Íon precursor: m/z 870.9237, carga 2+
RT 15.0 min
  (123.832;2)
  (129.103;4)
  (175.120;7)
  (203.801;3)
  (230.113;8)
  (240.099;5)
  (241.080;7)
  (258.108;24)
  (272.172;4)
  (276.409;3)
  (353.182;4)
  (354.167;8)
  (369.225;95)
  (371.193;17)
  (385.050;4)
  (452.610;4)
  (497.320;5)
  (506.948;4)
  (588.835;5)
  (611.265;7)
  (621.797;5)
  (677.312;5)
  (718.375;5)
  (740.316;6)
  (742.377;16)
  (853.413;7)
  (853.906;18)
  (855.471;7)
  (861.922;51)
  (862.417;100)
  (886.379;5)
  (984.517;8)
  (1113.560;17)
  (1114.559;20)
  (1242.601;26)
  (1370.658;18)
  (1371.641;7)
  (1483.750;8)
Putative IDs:
- QELQEEEEQTKPPR (confidence 0.99)
Molecular formula: C72H117N21O29
Theoretical neutral mass: 1739.8326 Da
Intensity explained: 88%
Protein: DNA ligase 1 (LIG1, P18858)
Precursor neutral mass: 1739.833 Da
Ion assignments: y(1) = 175.120, a(2) = 230.113, b(2)-H2O = 240.099, b(2)-NH3 = 241.080, b(2) = 258.108, y(2) = 272.172, b(3)-H2O = 353.182, b(3)-NH3 = 354.167, y(3) = 369.225, b(3) = 371.193, y(4) = 497.320, b(5)-NH3 = 611.265, y(10) 2+ = 621.797, y(11)-NH3 2+ = 677.312, b(6)-NH3 = 740.316, y(12) 2+ = 742.377, y(7) = 855.471, precursor-H2O 2+ = 861.922, precursor-NH3 2+ = 862.417, b(7) = 886.379, y(8) = 984.517, y(9) = 1113.560, y(9) 13C = 1114.559, y(10) = 1242.601, y(11) = 1370.658, y(12) = 1483.750

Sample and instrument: The sample was prepared from Homo sapiens. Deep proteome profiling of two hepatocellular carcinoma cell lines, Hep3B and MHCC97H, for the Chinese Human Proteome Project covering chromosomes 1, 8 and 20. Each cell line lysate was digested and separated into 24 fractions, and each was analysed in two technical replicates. Sample conditions: run type: fraction series; strain: Hep3B; material: cells; health: hepatocellular carcinoma; method: Q Exactive, data-dependent LC-MS/MS; fraction: fraction 6. Peptides were fragmented with HCD.